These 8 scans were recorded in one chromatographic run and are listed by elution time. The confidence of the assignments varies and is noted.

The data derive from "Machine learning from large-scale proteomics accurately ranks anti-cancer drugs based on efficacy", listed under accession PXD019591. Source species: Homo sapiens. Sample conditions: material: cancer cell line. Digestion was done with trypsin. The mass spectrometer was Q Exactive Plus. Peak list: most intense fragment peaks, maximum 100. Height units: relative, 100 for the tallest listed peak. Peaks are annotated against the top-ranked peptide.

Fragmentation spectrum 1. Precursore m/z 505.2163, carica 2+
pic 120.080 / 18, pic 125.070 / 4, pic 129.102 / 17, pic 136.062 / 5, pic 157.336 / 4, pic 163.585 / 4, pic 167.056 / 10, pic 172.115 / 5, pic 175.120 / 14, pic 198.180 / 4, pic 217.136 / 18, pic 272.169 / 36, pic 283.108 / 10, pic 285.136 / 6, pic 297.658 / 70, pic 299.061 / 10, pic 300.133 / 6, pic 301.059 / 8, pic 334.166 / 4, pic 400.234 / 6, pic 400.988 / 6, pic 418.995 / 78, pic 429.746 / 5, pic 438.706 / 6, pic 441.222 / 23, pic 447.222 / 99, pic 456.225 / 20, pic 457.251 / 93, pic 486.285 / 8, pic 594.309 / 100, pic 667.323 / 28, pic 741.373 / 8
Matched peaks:
y1 +R: 175.120
y2 +P: 272.169
y3 +Q: 400.234
y4 +G: 457.251
y5 +H: 594.309
y5^2: 297.658
y6 +F: 741.373
precursor-H3PO4^2: 456.225
FH internal: 285.136
Imm-F: 120.080
Putative IDs:
* S[Phospho]TFHGQPR | moderate, 75%
* ST[Phospho]FHGQPR | very weak, 25%
From protein: MAP/microtubule affinity-regulating kinase 3 (MARK3, P27448); Precursor neutral mass: 1008.418 Da

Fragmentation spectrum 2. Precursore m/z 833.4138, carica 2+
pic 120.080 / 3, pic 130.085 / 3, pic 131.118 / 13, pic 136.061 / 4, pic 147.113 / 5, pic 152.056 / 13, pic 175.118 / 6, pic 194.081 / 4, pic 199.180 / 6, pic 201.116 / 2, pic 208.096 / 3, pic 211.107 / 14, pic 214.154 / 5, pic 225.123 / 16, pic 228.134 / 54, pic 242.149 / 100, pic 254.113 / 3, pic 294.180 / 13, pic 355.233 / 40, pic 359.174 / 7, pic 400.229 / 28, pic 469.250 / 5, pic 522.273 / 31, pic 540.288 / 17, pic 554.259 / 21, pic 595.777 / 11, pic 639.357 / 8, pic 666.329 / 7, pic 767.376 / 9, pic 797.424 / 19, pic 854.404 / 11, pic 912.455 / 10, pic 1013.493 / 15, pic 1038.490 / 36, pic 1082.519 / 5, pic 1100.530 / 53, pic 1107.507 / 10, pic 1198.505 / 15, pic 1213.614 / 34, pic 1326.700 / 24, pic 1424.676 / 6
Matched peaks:
y1 +R: 175.118
y3 +PQ: 400.229
y11: 1198.505
y13 +II: 1424.676
b2 +IQ: 242.149
b3 +I: 355.233
y4-H3PO4: 469.250
y5-H3PO4: 540.288
y6-H3PO4: 639.357
y8-H3PO4: 797.424
y10-H3PO4: 1013.493
y11-H3PO4: 1100.530
y12-H3PO4: 1213.614
y13-H3PO4: 1326.700
b2-NH3: 225.123
a2: 214.154
Putative IDs:
* IQIISTDSAVAS[Phospho]PQR | very strong, 99%
Elemental formula: C67H117N20O27P; Bond coverage: 5 of 14; From protein: Nuclear receptor subfamily 2 group C member 2 (NR2C2, P49116); Precursor neutral mass: 1664.813 Da; Residues the ladder does not order: I1-Q2, S5-S12, P13-Q14

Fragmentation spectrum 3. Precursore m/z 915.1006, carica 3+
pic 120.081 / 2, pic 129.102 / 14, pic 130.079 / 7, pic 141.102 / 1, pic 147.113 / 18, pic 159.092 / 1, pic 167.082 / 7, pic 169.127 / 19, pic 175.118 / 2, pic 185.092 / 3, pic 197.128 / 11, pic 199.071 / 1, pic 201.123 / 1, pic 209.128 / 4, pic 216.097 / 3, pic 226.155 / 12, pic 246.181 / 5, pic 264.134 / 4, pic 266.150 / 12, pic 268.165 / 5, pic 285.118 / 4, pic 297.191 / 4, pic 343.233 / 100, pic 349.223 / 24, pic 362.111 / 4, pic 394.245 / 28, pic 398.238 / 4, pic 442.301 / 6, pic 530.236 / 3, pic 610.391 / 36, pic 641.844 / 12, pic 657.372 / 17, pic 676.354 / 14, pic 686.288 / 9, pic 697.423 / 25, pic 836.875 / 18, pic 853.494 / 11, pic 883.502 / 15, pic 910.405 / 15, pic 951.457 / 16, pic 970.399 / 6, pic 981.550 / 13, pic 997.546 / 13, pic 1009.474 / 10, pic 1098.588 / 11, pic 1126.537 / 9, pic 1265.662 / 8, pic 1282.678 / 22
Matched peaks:
y1 +K: 147.113
y2 +V: 246.181
y3 +P: 343.233
y4 +V: 442.301
y6 +PA: 610.391
y7 +S: 697.423
y8 +W: 883.502
y9 +N: 997.546
y10 +T: 1098.588
y12 +PS: 1282.678
y12^2: 641.844
b2 +KP: 226.155
b4 +PA: 394.245
y1-H2O: 129.102
y13-H3PO4^2: 676.354
y21-H3PO4^2: 1126.537
b2-NH3: 209.128
b7-H3PO4: 657.372
b9-H3PO4: 853.494
b10-H3PO4: 981.550
PS-H2O internal: 167.082
PS internal: 185.092
PV internal: 197.128
QS internal: 216.097
PPA internal: 266.150
PAV internal: 268.165
PPS[Phospho] internal: 362.111
PPS[Phospho]PVQ internal: 686.288
Imm-W: 159.092
Putative IDs:
* KPPAPPS[Phospho]PVQSQS[Phospho]PSTNWSPAVPVK | strong, 90%
* KPPAPPS[Phospho]PVQS[Phospho]QSPSTNWSPAVPVK | very weak, 5%
Elemental formula: C117H185N31O41P2; Bond coverage: 12 of 24; From protein: Serine/arginine repetitive matrix protein 1 (SRRM1, Q8IYB3); Precursor neutral mass: 2742.280 Da; Residues the ladder does not order: K1-P2, P3-A4, P5-S13, P14-S15, P20-A21

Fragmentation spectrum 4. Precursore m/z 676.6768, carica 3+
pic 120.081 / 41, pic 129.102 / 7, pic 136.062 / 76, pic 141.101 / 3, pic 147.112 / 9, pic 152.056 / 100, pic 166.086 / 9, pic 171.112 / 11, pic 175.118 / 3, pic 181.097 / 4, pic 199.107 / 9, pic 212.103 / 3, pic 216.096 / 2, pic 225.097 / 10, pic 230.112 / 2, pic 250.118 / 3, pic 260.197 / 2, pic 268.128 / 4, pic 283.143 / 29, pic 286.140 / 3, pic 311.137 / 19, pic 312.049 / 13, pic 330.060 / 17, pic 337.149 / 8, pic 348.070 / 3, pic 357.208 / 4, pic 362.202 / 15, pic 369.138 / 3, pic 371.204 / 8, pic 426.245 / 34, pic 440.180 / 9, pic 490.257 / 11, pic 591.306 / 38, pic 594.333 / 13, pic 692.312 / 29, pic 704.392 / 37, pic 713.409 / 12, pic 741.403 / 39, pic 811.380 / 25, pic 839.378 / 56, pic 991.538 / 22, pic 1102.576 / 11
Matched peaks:
y1 +K: 147.112
y3 +SQ: 362.202
y4 +Q: 490.257
y5 +T: 591.306
y6 +L: 704.392
y9 +SSL: 991.538
b5^2: 311.137
b6 +A: 692.312
b7 +F: 839.378
y1-H2O: 129.102
b4-H3PO4: 426.245
b6-H3PO4: 594.333
b7-H3PO4: 741.403
b7-H3PO4^2: 371.204
a7: 811.380
PT-CO internal: 171.112
PT-H2O internal: 181.097
PT internal: 199.107
TQ-H2O internal: 212.103
QS internal: 216.096
TQ internal: 230.112
PTS-H2O internal: 268.128
PTS internal: 286.140
Imm-F: 120.081
Putative IDs:
* SRS[Phospho]LPAFPTSSLLTQSQK | weak, 60%
* S[Phospho]RSLPAFPTSSLLTQSQK | very weak, 35%
From protein: Lysosomal-trafficking regulator (LYST, Q99698); Precursor neutral mass: 2027.009 Da

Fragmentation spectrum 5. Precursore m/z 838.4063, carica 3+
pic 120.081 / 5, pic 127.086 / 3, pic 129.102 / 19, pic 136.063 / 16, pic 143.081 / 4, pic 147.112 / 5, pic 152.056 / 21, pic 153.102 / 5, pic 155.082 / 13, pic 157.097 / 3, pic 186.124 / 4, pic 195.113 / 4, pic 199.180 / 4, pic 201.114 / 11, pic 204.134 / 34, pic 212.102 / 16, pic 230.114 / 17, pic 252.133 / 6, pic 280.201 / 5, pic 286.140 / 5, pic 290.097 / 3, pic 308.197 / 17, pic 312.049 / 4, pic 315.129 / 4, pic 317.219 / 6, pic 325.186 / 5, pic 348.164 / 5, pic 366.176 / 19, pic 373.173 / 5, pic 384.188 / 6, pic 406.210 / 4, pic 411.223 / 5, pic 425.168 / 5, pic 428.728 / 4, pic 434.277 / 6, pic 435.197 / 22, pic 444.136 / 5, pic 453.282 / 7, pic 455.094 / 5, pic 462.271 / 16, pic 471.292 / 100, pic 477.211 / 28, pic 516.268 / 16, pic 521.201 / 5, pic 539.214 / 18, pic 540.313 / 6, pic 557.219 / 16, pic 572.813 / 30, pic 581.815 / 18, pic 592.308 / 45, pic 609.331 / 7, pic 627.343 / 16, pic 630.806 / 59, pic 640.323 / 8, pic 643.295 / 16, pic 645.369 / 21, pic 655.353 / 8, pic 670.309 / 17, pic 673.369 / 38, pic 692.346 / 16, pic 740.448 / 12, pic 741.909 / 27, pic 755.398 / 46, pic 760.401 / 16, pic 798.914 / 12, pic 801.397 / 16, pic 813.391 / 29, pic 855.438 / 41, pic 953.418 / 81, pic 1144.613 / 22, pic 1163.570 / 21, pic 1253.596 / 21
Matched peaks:
y1 +K: 147.112
y2 +G: 204.134
y3 +L: 317.219
y5 +PG: 471.292
y9: 953.418
y9^2: 477.211
y12^2 +PPL: 630.806
y17^2: 813.391
b3 +LGD: 286.140
b4 +S: 373.173
b8: 801.397
b14: 1253.596
y1-H2O: 129.102
y2-H2O: 186.124
y6-H3PO4: 540.313
y7-H3PO4: 627.343
y9-H3PO4: 855.438
y12-H3PO4^2: 581.815
b2-H2O: 153.102
b6-H2O: 557.219
b7-H2O: 670.309
PG-CO internal: 127.086
PG internal: 155.082
PP internal: 195.113
PGG internal: 212.102
PGP internal: 252.133
DSS internal: 290.097
PPL internal: 308.197
PGLG internal: 325.186
PGGPG internal: 366.176
PGPPL internal: 462.271
Putative IDs:
* LGDSSDLLSPGGPGPPLPMSS[Phospho]PGLGK | strong, 95%
Elemental formula: C106H174N27O39PS; Bond coverage: 10 of 25; From protein: RAS guanyl-releasing protein 4 (RASGRP4, Q8TDF6); Precursor neutral mass: 2512.197 Da; Residues the ladder does not order: L1-D3, S5-L8, P10-G14, P15-L17, P18-S21, P22-G23

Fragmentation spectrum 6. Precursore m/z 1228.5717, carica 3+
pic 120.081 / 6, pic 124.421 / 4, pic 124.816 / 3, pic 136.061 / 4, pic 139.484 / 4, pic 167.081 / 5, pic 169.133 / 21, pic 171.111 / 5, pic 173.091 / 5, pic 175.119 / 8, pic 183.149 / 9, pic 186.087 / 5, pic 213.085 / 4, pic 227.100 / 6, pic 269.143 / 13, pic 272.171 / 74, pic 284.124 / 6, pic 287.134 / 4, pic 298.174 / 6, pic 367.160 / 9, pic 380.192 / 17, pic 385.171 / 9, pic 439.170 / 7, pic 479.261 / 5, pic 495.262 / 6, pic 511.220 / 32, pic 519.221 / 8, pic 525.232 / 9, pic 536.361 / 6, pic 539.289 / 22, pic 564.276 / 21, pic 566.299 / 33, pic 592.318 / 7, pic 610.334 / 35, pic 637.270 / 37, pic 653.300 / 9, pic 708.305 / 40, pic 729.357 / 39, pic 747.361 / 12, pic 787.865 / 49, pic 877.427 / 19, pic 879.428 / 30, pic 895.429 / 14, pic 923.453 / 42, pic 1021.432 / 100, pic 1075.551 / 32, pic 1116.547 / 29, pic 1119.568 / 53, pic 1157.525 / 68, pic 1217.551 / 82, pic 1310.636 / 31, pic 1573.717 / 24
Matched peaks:
y1 +R: 175.119
y2 +P: 272.171
y3 +S[Phospho]: 439.170
y5 +PT: 637.270
y6 +A: 708.305
y9 +PTD: 1021.432
y9^2: 511.220
y11 +PV: 1217.551
b3 +GGA: 186.087
b4 +T: 287.134
b8: 747.361
b14: 1310.636
y5-H3PO4: 539.289
y6-H3PO4: 610.334
y9-H3PO4: 923.453
y11-H3PO4: 1119.568
b6-H2O: 479.261
b8-H2O: 729.357
AT internal: 173.091
DP internal: 213.085
DAP internal: 284.124
PLS internal: 298.174
PGPQ internal: 380.192
PTDA internal: 385.171
PSPGPQ internal: 564.276
Imm-F: 120.081
Putative IDs:
* GGATPLSYPSPGPQPPGPSWTATFDPVPTDAPTS[Phospho]PR | strong, 90%
Elemental formula: C163H240N41O55P; Bond coverage: 11 of 35; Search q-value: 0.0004; From protein: Serine/threonine-protein phosphatase 6 regulatory subunit 1 (PPP6R1, Q9UPN7); Precursor neutral mass: 3682.693 Da; Residues the ladder does not order: G1-A3, P5-Y8, P9-Q14, P15-D25, P26-V27, P28-D30, P32-T33

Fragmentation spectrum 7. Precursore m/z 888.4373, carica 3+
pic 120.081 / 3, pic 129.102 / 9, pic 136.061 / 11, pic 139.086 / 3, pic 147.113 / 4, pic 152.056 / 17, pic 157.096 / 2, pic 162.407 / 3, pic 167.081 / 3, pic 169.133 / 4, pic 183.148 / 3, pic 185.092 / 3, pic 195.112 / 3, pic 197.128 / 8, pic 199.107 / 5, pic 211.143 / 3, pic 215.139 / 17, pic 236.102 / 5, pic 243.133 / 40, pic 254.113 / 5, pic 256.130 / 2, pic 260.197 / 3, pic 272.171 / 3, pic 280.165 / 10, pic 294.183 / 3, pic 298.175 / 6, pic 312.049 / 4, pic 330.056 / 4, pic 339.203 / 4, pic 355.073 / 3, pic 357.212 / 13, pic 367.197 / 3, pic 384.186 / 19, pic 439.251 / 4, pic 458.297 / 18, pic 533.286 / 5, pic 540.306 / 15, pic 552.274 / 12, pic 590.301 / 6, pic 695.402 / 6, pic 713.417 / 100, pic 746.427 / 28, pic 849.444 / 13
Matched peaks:
y1 +K: 147.113
y2 +L: 260.197
y4 +PT: 458.297
y7 +PGT: 713.417
y7^2: 357.212
b2 +IE: 243.133
y1-H2O: 129.102
y7-H2O: 695.402
y11-H3PO4^2: 540.306
a2: 215.139
PS-CO internal: 157.096
PS-H2O internal: 167.081
PV-CO internal: 169.133
IP-CO internal: 183.148
PS internal: 185.092
PV internal: 197.128
PT internal: 199.107
IP internal: 211.143
PTG internal: 256.130
PSI-H2O internal: 280.165
PSI internal: 298.175
PTGQ internal: 384.186
EIPV internal: 439.251
Putative IDs:
* IEIPVT[Phospho]PTGQSVPSS[Phospho]PSIPGTPTLK | very weak, 35%
* IEIPVTPTGQS[Phospho]VPSS[Phospho]PSIPGTPTLK | very weak, 20%
* IEIPVT[Phospho]PTGQSVPSSPS[Phospho]IPGTPTLK | very weak, 10%
* IEIPVTPTGQS[Phospho]VPSSPS[Phospho]IPGTPTLK | very weak, 5%
* none of these | very weak, 30%
Precursor neutral mass: 2662.290 Da

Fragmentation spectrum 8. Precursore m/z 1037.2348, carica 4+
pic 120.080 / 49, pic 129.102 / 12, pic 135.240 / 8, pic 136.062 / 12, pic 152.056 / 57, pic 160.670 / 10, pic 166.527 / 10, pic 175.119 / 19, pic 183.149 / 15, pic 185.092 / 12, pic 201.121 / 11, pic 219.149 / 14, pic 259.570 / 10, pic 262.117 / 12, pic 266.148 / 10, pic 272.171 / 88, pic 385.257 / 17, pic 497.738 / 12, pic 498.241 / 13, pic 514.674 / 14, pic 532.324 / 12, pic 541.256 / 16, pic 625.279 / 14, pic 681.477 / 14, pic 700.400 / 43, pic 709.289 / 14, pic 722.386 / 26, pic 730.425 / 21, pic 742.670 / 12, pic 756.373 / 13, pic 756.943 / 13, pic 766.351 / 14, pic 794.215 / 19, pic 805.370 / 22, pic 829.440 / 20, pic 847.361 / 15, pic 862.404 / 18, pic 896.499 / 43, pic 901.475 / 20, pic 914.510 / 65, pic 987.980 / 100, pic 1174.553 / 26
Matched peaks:
y1 +R: 175.119
y2 +P: 272.171
y3 +I: 385.257
y4 +F: 532.324
y6 +PT: 730.425
y8 +PS: 914.510
y9^2 +S[Phospho]: 541.256
b8: 847.361
y8-H2O: 896.499
y11-NH3^2: 625.279
b11-H2O: 1174.553
Imm-F: 120.080
Putative IDs:
* SSFNPDAQVFVPIGSQDSSLSNSPSPSFGQS[Phospho]PSPTFIPR | weak, 45%
* SSFNPDAQVFVPIGSQDSSLSNSPSPSFGQSPS[Phospho]PTFIPR | very weak, 10%
* none of these | weak, 45%
Precursor neutral mass: 4144.910 Da